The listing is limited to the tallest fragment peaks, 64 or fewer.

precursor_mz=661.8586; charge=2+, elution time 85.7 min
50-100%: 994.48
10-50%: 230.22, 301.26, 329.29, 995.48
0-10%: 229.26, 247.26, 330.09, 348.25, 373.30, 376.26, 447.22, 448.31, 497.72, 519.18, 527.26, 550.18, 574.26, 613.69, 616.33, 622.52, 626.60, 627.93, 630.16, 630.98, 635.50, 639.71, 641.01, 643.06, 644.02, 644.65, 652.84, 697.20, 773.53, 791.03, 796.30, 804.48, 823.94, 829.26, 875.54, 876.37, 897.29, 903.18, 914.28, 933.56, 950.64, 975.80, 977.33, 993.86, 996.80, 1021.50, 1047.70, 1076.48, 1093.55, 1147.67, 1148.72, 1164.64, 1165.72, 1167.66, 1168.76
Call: (tmt)-VPTVFC(cam)NTR, firm
Elemental formula: C55[13C]4H96N15[15N]O16S
Calculated mass: 1321.7015 Da
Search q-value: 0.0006
Protein: AB-hydrolase YheT (PAPYR_4699, A0ABQ8UM90)
Location: 328-336
Measured neutral mass: 1321.703 Da
Identified fragments:
* 301.26 = a1
* 329.29 = b1
* 497.72 = y8²⁺
* 626.60 = b4
* 652.84 = precursor-H2O²⁺
* 697.20 = y5
* 773.53 = b5
* 994.48 = y8
* 995.48 = y8 13C
* 1148.72 = b8

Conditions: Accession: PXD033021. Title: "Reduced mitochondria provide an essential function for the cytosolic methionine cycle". The sample comes from Paratrimastix pyriformis. The sample: material: cells; tmt channels: differential centrifugation subcellular fractions (LOPIT). enzyme=trypsin. MS2 spectra: CID, acquired on Orbitrap Fusion. Fragments were measured at unit resolution, so match them within 0.5 m/z.